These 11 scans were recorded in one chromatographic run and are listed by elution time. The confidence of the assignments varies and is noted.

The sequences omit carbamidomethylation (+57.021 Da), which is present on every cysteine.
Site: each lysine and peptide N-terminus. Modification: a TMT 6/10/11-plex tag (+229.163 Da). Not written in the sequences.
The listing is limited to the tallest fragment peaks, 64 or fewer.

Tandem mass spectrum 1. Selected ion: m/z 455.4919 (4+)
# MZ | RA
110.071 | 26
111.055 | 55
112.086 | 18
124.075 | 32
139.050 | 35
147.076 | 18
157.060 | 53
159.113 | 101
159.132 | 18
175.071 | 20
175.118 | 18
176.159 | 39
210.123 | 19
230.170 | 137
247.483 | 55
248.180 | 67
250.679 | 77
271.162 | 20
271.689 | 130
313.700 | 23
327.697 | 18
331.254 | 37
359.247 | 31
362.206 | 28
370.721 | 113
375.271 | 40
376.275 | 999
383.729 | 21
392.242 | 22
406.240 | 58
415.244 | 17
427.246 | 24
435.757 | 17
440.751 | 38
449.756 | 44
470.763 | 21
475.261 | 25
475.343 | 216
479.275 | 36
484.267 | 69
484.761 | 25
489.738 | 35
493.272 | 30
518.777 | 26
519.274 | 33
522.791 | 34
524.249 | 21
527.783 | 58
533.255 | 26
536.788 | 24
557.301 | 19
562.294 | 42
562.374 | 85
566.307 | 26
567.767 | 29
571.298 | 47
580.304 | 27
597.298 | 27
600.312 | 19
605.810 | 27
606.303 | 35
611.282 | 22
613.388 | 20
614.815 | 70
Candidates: {"RRES[Phospho]ASSSSSVK": "very likely"}
Error: -1.0 ppm; Order not fixed by the main ion series: R1-R2, E3-S9
Peak identities:
- y1, 376.275
- y2, 475.343
- y3, 562.374
- b2++, 271.689
- y1-NH3, 359.247
- b3-NH3++, 327.697
- b4-H3PO4++, 370.721
- b5-H3PO4++, 406.240
- b6-H3PO4++, 449.756
- b6-H2O++, 489.738
- b7-H3PO4++, 493.272
- b7-H2O++, 533.255
- b8-H3PO4++, 536.788
- b9-H3PO4++, 580.304
- int SS-CO, 147.076
- int SS-H2O, 157.060
- int SS, 175.071
- imm R-NH3, 112.086
- tag ion, 230.170

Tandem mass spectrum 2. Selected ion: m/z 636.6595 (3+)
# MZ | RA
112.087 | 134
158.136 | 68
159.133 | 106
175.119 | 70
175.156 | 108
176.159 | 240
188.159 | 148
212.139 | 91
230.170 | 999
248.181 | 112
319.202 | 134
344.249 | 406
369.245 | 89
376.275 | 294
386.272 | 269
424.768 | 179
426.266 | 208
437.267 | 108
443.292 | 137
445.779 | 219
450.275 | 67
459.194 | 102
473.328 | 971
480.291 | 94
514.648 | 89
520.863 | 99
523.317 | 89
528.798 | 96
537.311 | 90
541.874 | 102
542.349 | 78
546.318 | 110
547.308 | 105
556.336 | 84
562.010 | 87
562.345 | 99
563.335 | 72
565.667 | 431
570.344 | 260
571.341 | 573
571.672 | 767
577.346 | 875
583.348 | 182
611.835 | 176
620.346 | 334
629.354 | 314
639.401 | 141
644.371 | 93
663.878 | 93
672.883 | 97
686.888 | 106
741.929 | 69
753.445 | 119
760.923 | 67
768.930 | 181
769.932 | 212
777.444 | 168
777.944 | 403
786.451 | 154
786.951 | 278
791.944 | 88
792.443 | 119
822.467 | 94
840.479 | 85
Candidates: {"RGPPPRS[Phospho]GGPS[Phospho]PK": "near certain"}
Error: -1.0 ppm; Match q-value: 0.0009; Order not fixed by the main ion series: P5-R6, S7-S11
Peak identities:
- y1, 376.275
- y2, 473.328
- b1, 386.272
- b2, 443.292
- b4++, 319.202
- b6++, 445.779
- y3-H3PO4, 542.349
- y4-H3PO4, 639.401
- y6-H3PO4, 753.445
- b2-NH3, 426.266
- b3-NH3, 523.317
- b6-NH3++, 437.267
- b7-H3PO4++, 480.291
- b9-H3PO4++, 537.311
- imm R-NH3, 112.087
- tag ion, 230.170

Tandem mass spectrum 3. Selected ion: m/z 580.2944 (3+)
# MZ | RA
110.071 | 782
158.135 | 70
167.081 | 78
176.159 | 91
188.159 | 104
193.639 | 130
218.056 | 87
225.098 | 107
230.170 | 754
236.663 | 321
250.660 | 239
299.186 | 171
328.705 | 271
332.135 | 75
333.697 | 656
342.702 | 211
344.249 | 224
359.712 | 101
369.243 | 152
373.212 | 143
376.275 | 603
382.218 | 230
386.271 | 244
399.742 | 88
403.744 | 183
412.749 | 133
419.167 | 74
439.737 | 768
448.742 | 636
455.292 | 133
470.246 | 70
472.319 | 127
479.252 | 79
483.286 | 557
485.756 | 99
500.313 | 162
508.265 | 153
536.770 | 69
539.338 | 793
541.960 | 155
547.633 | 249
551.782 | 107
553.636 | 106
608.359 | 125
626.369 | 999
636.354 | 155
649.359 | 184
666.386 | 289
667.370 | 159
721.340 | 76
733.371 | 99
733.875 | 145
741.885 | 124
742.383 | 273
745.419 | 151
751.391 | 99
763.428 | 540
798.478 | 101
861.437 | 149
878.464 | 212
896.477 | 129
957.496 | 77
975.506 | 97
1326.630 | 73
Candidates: {"RNPSPDHS[Phospho]YK": "likely", "RNPS[Phospho]PDHSYK": "long shot"}
Peak identities for the first candidate:
- y1, 376.275
- y2, 539.338
- b1, 386.271
- b1++, 193.639
- b2, 500.313
- b2++, 250.660
- b3++, 299.186
- b4++, 342.702
- b6, 896.477
- b6++, 448.742
- y3-H3PO4, 608.359
- y4-H3PO4, 745.419
- y4-H3PO4++, 373.212
- y6-H3PO4, 957.496
- y6-H3PO4++, 479.252
- b2-NH3, 483.286
- b4-H2O, 666.386
- b4-NH3, 667.370
- b4-H2O++, 333.697
- b6-H2O, 878.464
- b6-H2O++, 439.737
- b7-H2O++, 508.265
- b8-H3PO4++, 551.782
- a2, 472.319
- precursor-H3PO4+++, 547.633
- imm H, 110.071
- tag ion, 230.170

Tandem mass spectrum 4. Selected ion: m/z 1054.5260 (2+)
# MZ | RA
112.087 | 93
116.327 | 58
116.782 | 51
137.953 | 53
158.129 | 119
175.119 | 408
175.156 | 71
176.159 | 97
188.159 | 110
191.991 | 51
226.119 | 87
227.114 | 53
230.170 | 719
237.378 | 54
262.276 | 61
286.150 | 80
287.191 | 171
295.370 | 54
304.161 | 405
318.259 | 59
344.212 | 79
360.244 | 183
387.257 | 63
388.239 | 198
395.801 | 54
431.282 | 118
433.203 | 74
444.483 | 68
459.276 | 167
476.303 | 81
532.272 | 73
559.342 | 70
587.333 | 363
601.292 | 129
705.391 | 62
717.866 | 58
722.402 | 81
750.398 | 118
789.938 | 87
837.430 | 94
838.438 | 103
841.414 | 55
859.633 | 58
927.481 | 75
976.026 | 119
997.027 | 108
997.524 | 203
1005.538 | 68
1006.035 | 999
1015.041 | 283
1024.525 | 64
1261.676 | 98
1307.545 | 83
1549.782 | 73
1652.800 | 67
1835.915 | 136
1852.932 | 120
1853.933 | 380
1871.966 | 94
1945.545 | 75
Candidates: {"GTAQYSSQKS[Phospho]VEER": "very likely", "GTAQYSS[Phospho]QKSVEER": "long shot"}
Error: +1.0 ppm; Order not fixed by the main ion series: S7-K9
Peak identities for the first candidate:
- y1, 175.119
- y2, 304.161
- y3, 433.203
- y4, 532.272
- b1, 287.191
- b2, 388.239
- b3, 459.276
- b4, 587.333
- b5, 750.398
- b6, 837.430
- b9++, 705.391
- y2-H2O, 286.150
- y5-H3PO4, 601.292
- a2, 360.244
- a3, 431.282
- a4, 559.342
- a5, 722.402
- precursor-H3PO4++, 1005.538
- imm R-NH3, 112.087
- tag ion, 230.170

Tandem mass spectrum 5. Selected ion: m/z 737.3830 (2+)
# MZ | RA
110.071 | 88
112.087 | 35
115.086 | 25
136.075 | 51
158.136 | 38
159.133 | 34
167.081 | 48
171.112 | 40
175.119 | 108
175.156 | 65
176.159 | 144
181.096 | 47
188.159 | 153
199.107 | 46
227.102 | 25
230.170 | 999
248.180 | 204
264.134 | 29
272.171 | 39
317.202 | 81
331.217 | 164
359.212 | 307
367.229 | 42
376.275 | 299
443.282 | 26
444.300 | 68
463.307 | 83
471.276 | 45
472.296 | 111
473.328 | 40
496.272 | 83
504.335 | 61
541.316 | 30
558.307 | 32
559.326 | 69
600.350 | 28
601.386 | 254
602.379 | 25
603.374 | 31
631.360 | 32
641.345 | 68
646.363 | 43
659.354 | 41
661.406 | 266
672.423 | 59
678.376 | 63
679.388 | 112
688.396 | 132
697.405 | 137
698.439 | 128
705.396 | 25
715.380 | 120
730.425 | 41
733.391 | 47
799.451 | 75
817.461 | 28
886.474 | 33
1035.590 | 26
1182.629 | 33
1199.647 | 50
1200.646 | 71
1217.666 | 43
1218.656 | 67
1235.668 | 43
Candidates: {"EISSS[Phospho]PTSK": "near certain"}
Error: -1.0 ppm; Order not fixed by the main ion series: P6-T7
Peak identities:
- y1, 376.275
- y2, 463.307
- y4, 661.406
- b1, 359.212
- b2, 472.296
- b3, 559.326
- b4, 646.363
- y5-H3PO4, 730.425
- y6-H3PO4, 817.461
- b3-H2O, 541.316
- b5-H3PO4, 715.380
- a1, 331.217
- a2, 444.300
- precursor-H3PO4++, 688.396
- tag ion, 230.170

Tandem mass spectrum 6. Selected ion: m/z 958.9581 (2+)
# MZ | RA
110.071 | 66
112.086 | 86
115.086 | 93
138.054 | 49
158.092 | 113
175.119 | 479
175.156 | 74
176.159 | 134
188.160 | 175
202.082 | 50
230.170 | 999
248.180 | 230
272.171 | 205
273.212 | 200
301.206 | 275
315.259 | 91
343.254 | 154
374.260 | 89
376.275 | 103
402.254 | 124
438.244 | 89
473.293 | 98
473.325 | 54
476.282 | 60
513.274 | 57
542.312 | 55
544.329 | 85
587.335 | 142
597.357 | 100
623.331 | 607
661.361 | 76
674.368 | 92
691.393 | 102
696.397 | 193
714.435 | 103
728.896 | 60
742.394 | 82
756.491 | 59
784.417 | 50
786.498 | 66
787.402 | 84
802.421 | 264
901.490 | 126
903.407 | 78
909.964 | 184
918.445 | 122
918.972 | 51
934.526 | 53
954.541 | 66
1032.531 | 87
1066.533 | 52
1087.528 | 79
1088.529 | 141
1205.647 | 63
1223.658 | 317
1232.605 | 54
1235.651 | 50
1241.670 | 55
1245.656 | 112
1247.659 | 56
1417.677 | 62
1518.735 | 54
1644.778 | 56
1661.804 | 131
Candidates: {"ATANSQVMGS[Phospho]ANSTLR": "near certain"}
Error: -0.5 ppm; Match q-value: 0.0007; Order not fixed by the main ion series: G9-S10, A11-N12, S13-L15
Peak identities:
- y1, 175.119
- y4, 476.282
- y6, 661.361
- b1, 301.206
- b2, 402.254
- b3, 473.293
- b4, 587.335
- b5, 674.368
- b6, 802.421
- b7, 901.490
- b8, 1032.531
- y1-NH3, 158.092
- y8-H3PO4, 787.402
- y9-H3PO4, 918.445
- y12-H3PO4, 1232.605
- y14-H3PO4, 1417.677
- y15-H3PO4, 1518.735
- b6-H2O, 784.417
- a1, 273.212
- a2, 374.260
- precursor-H3PO4++, 909.964
- imm R-NH3, 112.086
- tag ion, 230.170

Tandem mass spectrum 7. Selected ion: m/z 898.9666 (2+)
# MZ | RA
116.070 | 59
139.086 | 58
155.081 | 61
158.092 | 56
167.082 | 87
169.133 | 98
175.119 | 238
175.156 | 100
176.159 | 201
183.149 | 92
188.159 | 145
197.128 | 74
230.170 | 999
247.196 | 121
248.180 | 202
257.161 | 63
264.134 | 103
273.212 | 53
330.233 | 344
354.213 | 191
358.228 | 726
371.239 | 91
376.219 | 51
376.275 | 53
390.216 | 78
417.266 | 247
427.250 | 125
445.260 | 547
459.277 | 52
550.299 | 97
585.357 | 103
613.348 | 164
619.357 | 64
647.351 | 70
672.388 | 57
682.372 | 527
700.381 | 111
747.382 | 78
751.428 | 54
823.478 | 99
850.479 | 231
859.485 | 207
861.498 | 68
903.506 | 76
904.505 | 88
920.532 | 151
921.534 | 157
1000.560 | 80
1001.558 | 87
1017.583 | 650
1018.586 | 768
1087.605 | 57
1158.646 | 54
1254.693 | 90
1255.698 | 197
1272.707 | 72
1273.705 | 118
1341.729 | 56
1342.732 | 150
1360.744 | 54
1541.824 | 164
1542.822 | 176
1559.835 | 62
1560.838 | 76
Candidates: {"QSPAS[Phospho]PPPLGGGAPVR": "near certain"}
Error: +0.1 ppm; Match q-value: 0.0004; Order not fixed by the main ion series: P3-A4, P8-A13, P14-V15
Peak identities:
- y1, 175.119
- y3, 371.239
- y9, 823.478
- y10, 920.532
- y11, 1017.583
- b1, 358.228
- b2, 445.260
- b4, 613.348
- y1-NH3, 158.092
- y2-NH3, 257.161
- y3-NH3, 354.213
- y10-NH3, 903.506
- y11-NH3, 1000.560
- y14-H3PO4, 1254.693
- y15-H3PO4, 1341.729
- b2-H2O, 427.250
- b5-H3PO4, 682.372
- a1, 330.233
- a2, 417.266
- a4, 585.357
- int PV-CO, 169.133
- int PV, 197.128
- tag ion, 230.170
- y10 13C, 921.534
- y11-NH3 13C, 1001.558
- y11 13C, 1018.586

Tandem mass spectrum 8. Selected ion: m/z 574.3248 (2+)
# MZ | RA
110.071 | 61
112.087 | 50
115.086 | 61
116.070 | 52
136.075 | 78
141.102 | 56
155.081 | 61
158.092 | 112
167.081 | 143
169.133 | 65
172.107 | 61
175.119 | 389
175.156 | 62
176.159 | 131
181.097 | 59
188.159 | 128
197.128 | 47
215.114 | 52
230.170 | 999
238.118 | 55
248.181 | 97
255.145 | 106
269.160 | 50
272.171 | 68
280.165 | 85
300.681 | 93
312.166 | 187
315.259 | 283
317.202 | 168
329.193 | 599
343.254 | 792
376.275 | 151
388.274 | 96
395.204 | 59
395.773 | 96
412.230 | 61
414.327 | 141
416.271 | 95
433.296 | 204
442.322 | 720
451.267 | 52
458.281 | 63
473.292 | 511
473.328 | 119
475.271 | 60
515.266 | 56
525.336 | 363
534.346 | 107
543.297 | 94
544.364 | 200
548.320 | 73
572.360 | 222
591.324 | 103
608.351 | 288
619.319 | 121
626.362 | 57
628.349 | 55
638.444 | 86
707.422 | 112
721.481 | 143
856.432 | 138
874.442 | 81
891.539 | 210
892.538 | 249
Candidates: {"LVPVT[Phospho]PGR": "near certain"}
Error: -1.3 ppm; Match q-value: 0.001; Order not fixed by the main ion series: P3-V4, P6-G7
Peak identities:
- y1, 175.119
- y3, 329.193
- b1, 343.254
- b2, 442.322
- b4, 638.444
- y1-NH3, 158.092
- y2-NH3, 215.114
- y3-NH3, 312.166
- y4-H3PO4, 412.230
- y6-H3PO4, 608.351
- y7-H3PO4, 707.422
- b5-H3PO4, 721.481
- a1, 315.259
- a2, 414.327
- precursor-H3PO4++, 525.336
- int PG, 155.081
- int VP-CO, 169.133
- int VP, 197.128
- imm R-NH3, 112.087
- tag ion, 230.170

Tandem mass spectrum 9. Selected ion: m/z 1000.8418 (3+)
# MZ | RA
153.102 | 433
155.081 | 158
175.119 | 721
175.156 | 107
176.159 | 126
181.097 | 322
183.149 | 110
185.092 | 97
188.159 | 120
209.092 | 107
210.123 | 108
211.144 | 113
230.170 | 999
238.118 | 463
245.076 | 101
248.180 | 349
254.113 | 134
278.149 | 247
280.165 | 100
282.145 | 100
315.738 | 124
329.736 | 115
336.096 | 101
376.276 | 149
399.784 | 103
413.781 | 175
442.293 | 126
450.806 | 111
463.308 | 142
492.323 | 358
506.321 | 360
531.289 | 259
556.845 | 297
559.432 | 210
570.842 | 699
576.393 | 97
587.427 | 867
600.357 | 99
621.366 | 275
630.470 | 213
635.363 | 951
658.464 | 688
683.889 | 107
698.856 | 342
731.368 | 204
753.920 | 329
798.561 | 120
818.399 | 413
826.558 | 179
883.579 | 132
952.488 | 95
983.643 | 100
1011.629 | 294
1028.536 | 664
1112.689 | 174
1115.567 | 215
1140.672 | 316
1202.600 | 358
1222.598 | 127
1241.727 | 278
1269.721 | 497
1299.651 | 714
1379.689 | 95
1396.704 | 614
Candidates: {"KAPAGQEEPGT[Phospho]PPSSPLSAEQLDR": "near certain"}
Error: +1.0 ppm; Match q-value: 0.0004; Order not fixed by the main ion series: P3-A4, G10-T11, P16-L17, A19-E20, Q21-D23
Peak identities:
- y1, 175.119
- y4, 531.289
- y6, 731.368
- y7, 818.399
- y9, 1028.536
- y10, 1115.567
- y11, 1202.600
- y12, 1299.651
- y13, 1396.704
- y13++, 698.856
- b1, 587.427
- b2, 658.464
- b2++, 329.736
- b4, 826.558
- b4++, 413.781
- b5, 883.579
- b5++, 442.293
- b6, 1011.629
- b6++, 506.321
- b7, 1140.672
- b7++, 570.842
- b8, 1269.721
- b8++, 635.363
- b9++, 683.889
- y13-NH3, 1379.689
- b11-H3PO4++, 753.920
- a1, 559.432
- a2, 630.470
- a4, 798.561
- a6, 983.643
- a7, 1112.689
- a8, 1241.727
- int PG, 155.081
- int PL-CO, 183.149
- int PS, 185.092
- int PL, 211.144
- int PPS, 282.145
- int PGT[Phospho], 336.096
- tag ion, 230.170

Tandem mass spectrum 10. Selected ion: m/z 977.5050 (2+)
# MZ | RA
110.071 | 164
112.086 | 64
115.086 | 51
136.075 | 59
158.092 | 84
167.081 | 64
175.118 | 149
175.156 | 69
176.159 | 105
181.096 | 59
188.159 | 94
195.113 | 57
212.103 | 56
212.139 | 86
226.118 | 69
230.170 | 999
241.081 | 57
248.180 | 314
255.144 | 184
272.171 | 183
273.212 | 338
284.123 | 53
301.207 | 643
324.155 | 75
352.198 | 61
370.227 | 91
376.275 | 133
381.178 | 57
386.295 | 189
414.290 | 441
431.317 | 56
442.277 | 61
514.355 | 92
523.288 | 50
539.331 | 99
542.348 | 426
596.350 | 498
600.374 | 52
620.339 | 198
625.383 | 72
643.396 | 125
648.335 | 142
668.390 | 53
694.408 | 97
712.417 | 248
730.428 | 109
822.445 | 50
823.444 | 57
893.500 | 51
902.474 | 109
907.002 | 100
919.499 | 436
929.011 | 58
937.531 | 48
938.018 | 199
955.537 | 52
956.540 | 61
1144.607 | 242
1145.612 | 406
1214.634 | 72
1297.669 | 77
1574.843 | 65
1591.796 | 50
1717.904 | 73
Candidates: {"ALQTS[Phospho]PQPPEGPGLPR": "near certain"}
Error: +1.6 ppm; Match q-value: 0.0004; Order not fixed by the main ion series: P6-Q7, P9-E10, G13-L14
Peak identities:
- y1, 175.118
- y2, 272.171
- y4, 442.277
- y5, 539.331
- y6, 596.350
- y8, 822.445
- y9, 919.499
- y11, 1144.607
- b1, 301.207
- b2, 414.290
- b3, 542.348
- b4, 643.396
- y1-NH3, 158.092
- y2-NH3, 255.144
- y9-NH3, 902.474
- b4-H2O, 625.383
- b5-H3PO4, 712.417
- b7-H3PO4, 937.531
- a1, 273.212
- a2, 386.295
- a3, 514.355
- int PP, 195.113
- int GPG, 212.103
- int PQ, 226.118
- int PEG, 284.123
- int PPE, 324.155
- int PPEG, 381.178
- imm R-NH3, 112.086
- tag ion, 230.170

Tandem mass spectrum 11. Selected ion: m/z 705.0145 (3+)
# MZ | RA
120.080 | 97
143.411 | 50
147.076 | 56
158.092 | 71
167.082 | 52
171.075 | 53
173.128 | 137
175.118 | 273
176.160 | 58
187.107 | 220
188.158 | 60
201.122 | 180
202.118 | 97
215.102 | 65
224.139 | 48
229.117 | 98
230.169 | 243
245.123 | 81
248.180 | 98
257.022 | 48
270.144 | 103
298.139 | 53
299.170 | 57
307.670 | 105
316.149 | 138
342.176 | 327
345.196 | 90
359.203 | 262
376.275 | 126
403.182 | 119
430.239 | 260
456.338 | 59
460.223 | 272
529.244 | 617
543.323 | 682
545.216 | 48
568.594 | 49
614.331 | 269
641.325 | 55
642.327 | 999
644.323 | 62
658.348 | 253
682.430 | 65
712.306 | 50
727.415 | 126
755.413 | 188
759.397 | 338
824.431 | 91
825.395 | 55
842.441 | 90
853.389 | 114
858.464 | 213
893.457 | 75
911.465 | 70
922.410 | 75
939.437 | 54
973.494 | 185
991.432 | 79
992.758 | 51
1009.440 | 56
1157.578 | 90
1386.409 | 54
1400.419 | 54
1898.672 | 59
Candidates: {"DDS[Phospho]IISSLDVTDIAPSR": "near certain"}
Error: +1.2 ppm; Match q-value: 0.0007; Order not fixed by the main ion series: S3-I5, S6-L8, P15-S16
Peak identities:
- y1, 175.118
- y3, 359.203
- y4, 430.239
- y5, 543.323
- y6, 658.348
- y7, 759.397
- y8, 858.464
- y9, 973.494
- b1, 345.196
- b2, 460.223
- b5, 853.389
- y1-NH3, 158.092
- y2-NH3, 245.123
- y3-NH3, 342.176
- y6-NH3, 641.325
- b3-H3PO4, 529.244
- b4-H3PO4, 642.327
- b5-H3PO4, 755.413
- b6-H3PO4, 842.441
- b6-H2O, 922.410
- b7-H2O, 1009.440
- b9-H3PO4, 1157.578
- a5, 825.395
- int IS-CO, 173.128
- int DV-CO, 187.107
- int IS, 201.122
- int DV, 215.102
- int LD, 229.117
- int SLD-H2O, 298.139
- int SLD, 316.149
- int SSLD, 403.182
- tag ion, 230.169

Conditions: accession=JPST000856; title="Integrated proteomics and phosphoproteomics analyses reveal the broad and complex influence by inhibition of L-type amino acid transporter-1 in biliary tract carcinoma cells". Taxon: Homo sapiens. Sample conditions: strain: KKU-213; material: biliary tract cancer cells; extract: IMAC phosphopeptide enrichment. enzyme=trypsin. Spectra from Q Exactive.